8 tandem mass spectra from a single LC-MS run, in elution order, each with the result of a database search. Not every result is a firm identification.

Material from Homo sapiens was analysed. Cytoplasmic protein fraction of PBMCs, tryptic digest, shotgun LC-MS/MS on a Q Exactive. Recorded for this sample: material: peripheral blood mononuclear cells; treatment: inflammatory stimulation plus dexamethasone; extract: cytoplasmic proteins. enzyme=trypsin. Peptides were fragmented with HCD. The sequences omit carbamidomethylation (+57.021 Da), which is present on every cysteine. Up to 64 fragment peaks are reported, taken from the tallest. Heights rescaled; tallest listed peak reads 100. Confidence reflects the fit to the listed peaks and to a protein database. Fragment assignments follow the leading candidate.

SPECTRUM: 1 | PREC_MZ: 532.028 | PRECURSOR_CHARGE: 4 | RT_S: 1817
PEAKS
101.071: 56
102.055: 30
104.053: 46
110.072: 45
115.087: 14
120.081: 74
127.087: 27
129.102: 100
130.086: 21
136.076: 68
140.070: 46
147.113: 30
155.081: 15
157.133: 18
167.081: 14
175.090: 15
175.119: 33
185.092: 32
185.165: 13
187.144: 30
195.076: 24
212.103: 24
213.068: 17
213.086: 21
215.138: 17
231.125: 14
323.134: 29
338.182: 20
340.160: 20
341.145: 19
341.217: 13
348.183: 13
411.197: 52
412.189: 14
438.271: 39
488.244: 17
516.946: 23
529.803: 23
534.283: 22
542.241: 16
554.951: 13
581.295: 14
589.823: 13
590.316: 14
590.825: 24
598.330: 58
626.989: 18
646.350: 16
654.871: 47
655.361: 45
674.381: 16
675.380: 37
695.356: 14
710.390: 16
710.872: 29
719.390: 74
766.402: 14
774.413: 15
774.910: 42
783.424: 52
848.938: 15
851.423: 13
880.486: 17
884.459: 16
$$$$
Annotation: 147.113 (y1 +K) | 674.381 (y5) | 529.803 (y8²⁺ +RVE) | 598.330 (y9²⁺ +H) | 654.871 (y10²⁺ +L) | 719.390 (y11²⁺ +E) | 783.424 (y12²⁺ +Q) | 848.938 (y13²⁺ +M) | 884.459 (y14²⁺ +A) | 129.102 (y1-H2O) | 130.086 (y1-NH3) | 589.823 (y9-NH3²⁺) | 646.350 (y10-NH3²⁺) | 710.390 (y11-H2O²⁺) | 710.872 (y11-NH3²⁺) | 774.413 (y12-H2O²⁺) | 774.910 (y12-NH3²⁺) | 212.103 (b2-H2O) | 213.086 (b2-NH3) | 340.160 (b3-H2O) | 341.145 (b3-NH3) | 411.197 (b4-H2O) | 542.241 (b5-H2O) | 101.071 (a1) | 102.055 (immonium E) | 104.053 (immonium M) | 110.072 (immonium H)
Putative IDs:
- QTQAMQELHRVELEREK (99%)
Monoisotopic mass: 2124.0746 Da
Species: Homo sapiens

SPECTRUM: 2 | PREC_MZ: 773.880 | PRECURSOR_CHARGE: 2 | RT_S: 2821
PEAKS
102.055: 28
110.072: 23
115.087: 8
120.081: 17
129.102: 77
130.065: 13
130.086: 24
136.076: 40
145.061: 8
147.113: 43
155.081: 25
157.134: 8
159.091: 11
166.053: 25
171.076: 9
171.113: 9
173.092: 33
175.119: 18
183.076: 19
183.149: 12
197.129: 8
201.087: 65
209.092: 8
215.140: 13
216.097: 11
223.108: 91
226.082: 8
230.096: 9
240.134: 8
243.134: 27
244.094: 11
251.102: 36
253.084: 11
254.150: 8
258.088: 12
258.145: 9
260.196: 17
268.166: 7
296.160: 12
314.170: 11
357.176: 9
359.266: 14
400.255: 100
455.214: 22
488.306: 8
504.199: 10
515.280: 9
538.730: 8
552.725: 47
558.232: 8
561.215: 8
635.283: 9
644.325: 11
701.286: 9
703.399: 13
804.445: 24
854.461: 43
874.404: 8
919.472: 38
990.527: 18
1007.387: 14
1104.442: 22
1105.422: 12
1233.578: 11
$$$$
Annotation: 147.113 (y1 +K) | 260.196 (y2 +L) | 359.266 (y3 +V) | 488.306 (y4 +E) | 703.399 (y6 +NT) | 804.445 (y7 +T) | 919.472 (y8 +N(+0.98)) | 201.087 (b2 +EA) | 314.170 (b3 +L) | 129.102 (y1-H2O) | 130.086 (y1-NH3) | 183.076 (b2-H2O) | 296.160 (b3-H2O) | 102.055 (a1) | 173.092 (a2) | 357.176 (int. LEN)
Putative IDs:
- EALENAN(+0.98)TNTEVLK (95%)
Monoisotopic mass: 1545.7522 Da
Species: Homo sapiens

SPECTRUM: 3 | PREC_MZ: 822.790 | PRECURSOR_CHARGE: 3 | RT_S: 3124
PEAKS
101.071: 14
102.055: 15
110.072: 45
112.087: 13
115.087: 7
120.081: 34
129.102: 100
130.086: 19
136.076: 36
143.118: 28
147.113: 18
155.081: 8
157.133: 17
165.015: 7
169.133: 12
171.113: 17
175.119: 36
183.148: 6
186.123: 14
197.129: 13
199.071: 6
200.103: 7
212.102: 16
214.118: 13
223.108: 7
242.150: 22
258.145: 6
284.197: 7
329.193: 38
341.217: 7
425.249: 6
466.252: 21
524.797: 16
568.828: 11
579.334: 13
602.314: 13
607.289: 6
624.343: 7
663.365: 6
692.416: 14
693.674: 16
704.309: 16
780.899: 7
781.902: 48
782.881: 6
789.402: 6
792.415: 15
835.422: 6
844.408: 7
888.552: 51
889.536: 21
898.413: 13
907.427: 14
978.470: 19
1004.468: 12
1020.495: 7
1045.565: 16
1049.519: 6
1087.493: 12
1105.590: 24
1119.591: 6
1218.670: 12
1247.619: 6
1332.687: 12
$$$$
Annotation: 175.119 (y1 +R) | 329.193 (y3 +PG) | 466.252 (y4 +H) | 579.334 (y5 +I) | 692.416 (y6 +I) | 888.552 (y8 +PV) | 1105.590 (y10 +GC) | 1218.670 (y11 +L) | 1119.591 (y21²⁺) | 425.249 (b8²⁺) | 524.797 (b10²⁺ +AQ) | 624.343 (b12²⁺ +AQ) | 789.402 (b15²⁺ +LGC) | 780.899 (b15-NH3²⁺) | 341.217 (int. VLQ) | 101.071 (immonium Q) | 110.072 (immonium H) | 112.087 (immonium R-NH3)
Putative IDs:
- KVLQATAHAQAQLGCPVIIHPGR at M+1 (90%)
Monoisotopic mass: 2464.3485 Da
Species: Homo sapiens

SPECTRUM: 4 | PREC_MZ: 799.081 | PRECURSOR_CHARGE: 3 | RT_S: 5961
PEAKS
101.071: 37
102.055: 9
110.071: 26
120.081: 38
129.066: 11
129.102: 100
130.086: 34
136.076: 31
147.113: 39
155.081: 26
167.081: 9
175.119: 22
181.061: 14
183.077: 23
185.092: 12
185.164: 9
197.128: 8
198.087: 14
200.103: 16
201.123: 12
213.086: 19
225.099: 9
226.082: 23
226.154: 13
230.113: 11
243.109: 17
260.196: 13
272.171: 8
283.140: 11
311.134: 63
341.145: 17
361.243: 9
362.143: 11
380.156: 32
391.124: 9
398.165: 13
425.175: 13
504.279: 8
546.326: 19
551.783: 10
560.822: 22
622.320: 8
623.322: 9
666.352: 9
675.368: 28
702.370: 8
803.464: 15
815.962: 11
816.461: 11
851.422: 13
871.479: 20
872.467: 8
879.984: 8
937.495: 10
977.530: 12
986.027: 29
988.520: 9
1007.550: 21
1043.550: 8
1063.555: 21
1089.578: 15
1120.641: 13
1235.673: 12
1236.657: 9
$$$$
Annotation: 147.113 (y1 +K) | 260.196 (y2 +I) | 361.243 (y3 +T) | 546.326 (y5 +GQ) | 675.368 (y6 +E) | 803.464 (y7 +K) | 1007.550 (y9 +GF) | 504.279 (y9²⁺) | 1120.641 (y10 +L) | 560.822 (y10²⁺) | 1235.673 (y11 +D) | 815.962 (y15²⁺) | 879.984 (y16²⁺ +Q) | 937.495 (y17²⁺ +D) | 986.027 (y18²⁺ +P) | 183.077 (b2 +(-17.03)-QA) | 311.134 (b3 +Q) | 425.175 (b4 +N) | 129.102 (y1-H2O) | 130.086 (y1-NH3) | 871.479 (y16-NH3²⁺) | 977.530 (y18-NH3²⁺) | 155.081 (a2) | 283.140 (a3) | 185.092 (int. PD-CO) | 200.103 (int. AQ) | 213.086 (int. PD) | 226.154 (int. PK) | 230.113 (int. QT) | 243.109 (int. QN) | 341.145 (int. PDQ) | 398.165 (int. PDQG) | 101.071 (immonium Q) | 102.055 (immonium E) | 120.081 (immonium F) | 816.461 (y15²⁺ M+1)
Putative IDs:
- (-17.03)-QAQNPDQGPKLDLGFKEGQTIK (99%)
Monoisotopic mass: 2394.2179 Da
Species: Homo sapiens

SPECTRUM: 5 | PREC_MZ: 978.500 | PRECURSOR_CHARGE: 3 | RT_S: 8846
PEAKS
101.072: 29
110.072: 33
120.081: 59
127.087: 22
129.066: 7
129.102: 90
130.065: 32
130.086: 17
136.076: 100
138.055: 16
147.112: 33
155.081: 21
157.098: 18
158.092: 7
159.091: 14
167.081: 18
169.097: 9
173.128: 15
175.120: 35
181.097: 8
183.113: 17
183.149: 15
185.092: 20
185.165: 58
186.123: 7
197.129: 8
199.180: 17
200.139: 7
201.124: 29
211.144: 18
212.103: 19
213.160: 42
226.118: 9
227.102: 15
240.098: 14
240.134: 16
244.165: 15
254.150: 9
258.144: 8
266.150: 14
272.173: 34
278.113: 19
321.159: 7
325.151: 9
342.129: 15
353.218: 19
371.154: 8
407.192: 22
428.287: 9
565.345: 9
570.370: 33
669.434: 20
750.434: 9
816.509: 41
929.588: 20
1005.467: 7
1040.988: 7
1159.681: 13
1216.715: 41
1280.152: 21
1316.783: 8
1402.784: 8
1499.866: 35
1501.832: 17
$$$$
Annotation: 175.120 (y1 +R) | 272.173 (y2 +P) | 570.370 (y5 +GKI) | 669.434 (y6 +V) | 816.509 (y7 +F) | 929.588 (y8 +I) | 1159.681 (y10 +TE) | 1216.715 (y11 +G) | 1402.784 (y13 +SV) | 1499.866 (y14 +P) | 750.434 (y14²⁺) | 278.113 (b3 +YGG) | 158.092 (y1-NH3) | 212.103 (int. GGP) | 240.134 (int. VGT-H2O) | 258.144 (int. VGT) | 407.192 (int. PPPD) | 101.072 (immonium Q) | 120.081 (immonium F) | 136.076 (immonium Y)
Putative IDs:
- YGGPPPDSVYSGQQPSVGTEIFVGKIPR at M+1 (85%)
Monoisotopic mass: 2931.4767 Da
Species: Homo sapiens

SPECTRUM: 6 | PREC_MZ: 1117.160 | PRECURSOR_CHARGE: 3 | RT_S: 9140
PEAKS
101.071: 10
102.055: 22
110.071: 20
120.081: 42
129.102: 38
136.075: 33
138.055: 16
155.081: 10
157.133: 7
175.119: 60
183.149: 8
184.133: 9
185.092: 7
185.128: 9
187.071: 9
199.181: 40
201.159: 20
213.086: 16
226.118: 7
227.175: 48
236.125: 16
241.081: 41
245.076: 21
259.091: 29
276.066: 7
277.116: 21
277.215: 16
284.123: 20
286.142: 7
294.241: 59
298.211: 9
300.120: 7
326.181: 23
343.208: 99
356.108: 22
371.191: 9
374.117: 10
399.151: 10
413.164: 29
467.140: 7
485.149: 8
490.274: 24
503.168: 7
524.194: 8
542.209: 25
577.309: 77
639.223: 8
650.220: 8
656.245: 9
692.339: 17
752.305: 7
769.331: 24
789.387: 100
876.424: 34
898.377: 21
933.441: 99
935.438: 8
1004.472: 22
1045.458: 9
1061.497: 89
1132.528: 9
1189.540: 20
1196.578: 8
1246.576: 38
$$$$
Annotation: 175.119 (y1 +R) | 343.208 (y3 +PA) | 490.274 (y4 +F) | 577.309 (y5 +S) | 692.339 (y6 +D) | 789.387 (y7 +P) | 876.424 (y8 +S) | 933.441 (y9 +G) | 1004.472 (y10 +A) | 1061.497 (y11 +G) | 1132.528 (y12 +A) | 1246.576 (y14 +GG) | 227.175 (b2 +IL) | 298.211 (b3 +A) | 326.181 (y3-NH3) | 935.438 (b9-H2O) | 199.181 (a2) | 155.081 (int. PG) | 157.133 (int. LA-CO) | 185.092 (int. SP) | 185.128 (int. LA) | 187.071 (int. GE) | 213.086 (int. PD) | 226.118 (int. APG) | 241.081 (int. EE-H2O) | 245.076 (int. ED) | 259.091 (int. EE) | 277.116 (int. EF) | 284.123 (int. PGE) | 300.120 (int. SPD) | 356.108 (int. EED-H2O) | 374.117 (int. EED) | 413.164 (int. PGEE) | 542.209 (int. PGEEE) | 102.055 (immonium E) | 120.081 (immonium F)
Putative IDs:
- ILAPGEEENLEFEEDEEEGGAGAGSPDSFPAR at M+1 (80%)
- ILAPGEEEN(+0.98)LEFEEDEEEGGAGAGSPDSFPAR (10%)
The 1 Da shift has two readings: isotope or deamidation.
Species: Homo sapiens

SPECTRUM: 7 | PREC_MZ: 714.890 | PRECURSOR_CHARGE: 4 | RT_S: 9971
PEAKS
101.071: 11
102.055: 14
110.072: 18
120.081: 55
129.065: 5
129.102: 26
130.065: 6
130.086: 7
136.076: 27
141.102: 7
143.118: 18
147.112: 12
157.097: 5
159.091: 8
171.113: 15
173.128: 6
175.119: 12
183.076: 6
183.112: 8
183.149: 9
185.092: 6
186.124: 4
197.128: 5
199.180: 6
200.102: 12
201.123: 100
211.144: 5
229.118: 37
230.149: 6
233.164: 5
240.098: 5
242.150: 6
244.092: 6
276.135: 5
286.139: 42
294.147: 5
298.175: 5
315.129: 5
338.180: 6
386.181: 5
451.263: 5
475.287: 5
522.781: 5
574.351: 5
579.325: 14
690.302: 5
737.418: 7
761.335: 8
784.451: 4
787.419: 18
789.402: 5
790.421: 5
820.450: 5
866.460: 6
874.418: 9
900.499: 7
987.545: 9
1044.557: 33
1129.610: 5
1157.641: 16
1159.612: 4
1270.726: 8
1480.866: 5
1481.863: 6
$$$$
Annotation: 175.119 (y1 +R) | 338.180 (y2 +Y) | 451.263 (y3 +I) | 579.325 (y4 +Q) | 787.419 (y6 +AH) | 900.499 (y7 +L) | 1044.557 (y9 +GS) | 522.781 (y9²⁺) | 1157.641 (y10 +L) | 1270.726 (y11 +L) | 1480.866 (y13 +PI) | 784.451 (y14²⁺ +S) | 1129.610 (y21²⁺) | 229.118 (b2 +DL) | 286.139 (b3 +G) | 201.123 (a2) | 143.118 (int. LG-CO) | 157.097 (int. SP-CO) | 171.113 (int. LG) | 183.149 (int. PI-CO) | 185.092 (int. SP) | 200.102 (int. AQ) | 211.144 (int. PI) | 230.149 (int. TK) | 242.150 (int. QI) | 244.092 (int. QD) | 298.175 (int. SPI) | 315.129 (int. AQD) | 101.071 (immonium Q) | 110.072 (immonium H) | 136.076 (immonium Y) | 1481.863 (y13 M+1)
Putative IDs:
- DLGLAQDSATSTKSPILLGSLAHQIYR at M+1 (90%)
Monoisotopic mass: 2854.5189 Da
Species: Homo sapiens

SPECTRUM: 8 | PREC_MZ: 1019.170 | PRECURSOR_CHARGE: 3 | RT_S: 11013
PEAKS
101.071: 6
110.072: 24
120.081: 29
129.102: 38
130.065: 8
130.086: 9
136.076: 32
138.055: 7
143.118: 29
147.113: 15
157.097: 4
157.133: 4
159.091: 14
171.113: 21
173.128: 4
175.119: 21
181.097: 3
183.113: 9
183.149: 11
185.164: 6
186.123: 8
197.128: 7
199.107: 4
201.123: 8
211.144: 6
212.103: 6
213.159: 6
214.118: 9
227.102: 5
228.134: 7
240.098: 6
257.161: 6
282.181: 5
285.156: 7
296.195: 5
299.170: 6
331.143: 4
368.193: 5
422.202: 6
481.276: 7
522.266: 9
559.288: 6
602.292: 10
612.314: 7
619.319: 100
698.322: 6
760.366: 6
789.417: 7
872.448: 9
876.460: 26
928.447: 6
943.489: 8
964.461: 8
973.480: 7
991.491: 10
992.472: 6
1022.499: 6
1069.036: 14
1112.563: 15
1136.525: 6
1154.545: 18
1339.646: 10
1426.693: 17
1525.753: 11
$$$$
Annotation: 175.119 (y1 +R) | 522.266 (y4 +PYS) | 619.319 (y5 +P) | 789.417 (y7 +GI) | 876.460 (y8 +S) | 991.491 (y9 +D) | 1154.545 (y10 +Y) | 1339.646 (y12 +GK) | 1426.693 (y13 +S) | 1525.753 (y14 +V) | 928.447 (y17²⁺ +CGI) | 1069.036 (y20²⁺ +PLA) | 1112.563 (y21²⁺ +S) | 171.113 (b2 +IG) | 602.292 (y5-NH3) | 973.480 (y9-H2O) | 1136.525 (y10-H2O) | 481.276 (b6-CH4SO) | 143.118 (a2) | 129.102 (int. GV-CO) | 157.097 (int. GV) | 183.149 (int. PL-CO) | 185.164 (int. IV-CO) | 186.123 (int. GK) | 211.144 (int. PL) | 213.159 (int. IV) | 214.118 (int. GVG) | 228.134 (int. VGA) | 282.181 (int. PLA) | 285.156 (int. GVGA) | 331.143 (int. CGI) | 612.314 (int. PLACGI) | 136.076 (immonium Y) | 159.091 (immonium W)
Putative IDs:
- IGVGAM(+15.99)TWSPLACGIVSGKYDSGIPPYSR (98%)
Monoisotopic mass: 3054.4943 Da
Species: Homo sapiens